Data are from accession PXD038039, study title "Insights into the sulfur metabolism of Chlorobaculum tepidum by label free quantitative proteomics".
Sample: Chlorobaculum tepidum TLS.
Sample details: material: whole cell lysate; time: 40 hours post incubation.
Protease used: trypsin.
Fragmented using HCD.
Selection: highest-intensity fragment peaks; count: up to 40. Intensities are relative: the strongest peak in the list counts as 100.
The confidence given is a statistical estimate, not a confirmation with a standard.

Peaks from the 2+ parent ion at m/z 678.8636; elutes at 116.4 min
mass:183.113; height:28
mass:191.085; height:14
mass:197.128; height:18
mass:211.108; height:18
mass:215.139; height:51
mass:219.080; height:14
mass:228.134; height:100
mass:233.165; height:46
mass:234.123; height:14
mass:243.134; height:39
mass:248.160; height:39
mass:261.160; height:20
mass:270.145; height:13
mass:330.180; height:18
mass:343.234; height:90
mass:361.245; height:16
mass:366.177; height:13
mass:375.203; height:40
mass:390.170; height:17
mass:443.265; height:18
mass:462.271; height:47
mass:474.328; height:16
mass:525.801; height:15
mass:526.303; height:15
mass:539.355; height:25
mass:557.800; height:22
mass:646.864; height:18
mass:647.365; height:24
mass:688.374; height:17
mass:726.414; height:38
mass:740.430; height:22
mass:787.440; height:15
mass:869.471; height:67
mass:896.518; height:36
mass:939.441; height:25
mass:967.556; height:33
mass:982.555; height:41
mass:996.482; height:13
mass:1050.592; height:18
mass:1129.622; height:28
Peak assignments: y2 +TK at 248.160, y3 +L at 361.245, y4 +I at 474.328, y6 +HD at 726.414, y8 +GI at 896.518, y9 +A at 967.556, y10²⁺ +M[+15.9949] at 557.800, b2 +LE at 243.134, b3 +M[+15.9949] at 390.170, b9 at 996.482, y3-H2O at 343.234, y10-CH4SO at 1050.592, y10-CH4SO²⁺ at 525.801, a2 at 215.139, parent-CH4SO²⁺ at 646.864, int. IHD at 366.177, y10-CH4SO²⁺ iso1 at 526.303, parent-CH4SO²⁺ iso1 at 647.365
Peptide matches:
1. LEM[+15.9949]AGIHDILTK: 0.99
Theoretical neutral mass: 1355.7119 Da | Mass error: +0.6 ppm | Cleavages seen: 7 of 11 | Protein: Small ribosomal subunit protein uS5 (rpsE, Q8KAI8) | Residues: 120-131 | Measured neutral mass: 1355.713 Da | Peptide ends: one end was not made by the enzyme | Order taken from the database: L1-E2, G5-I6, H7-D8, T11-K12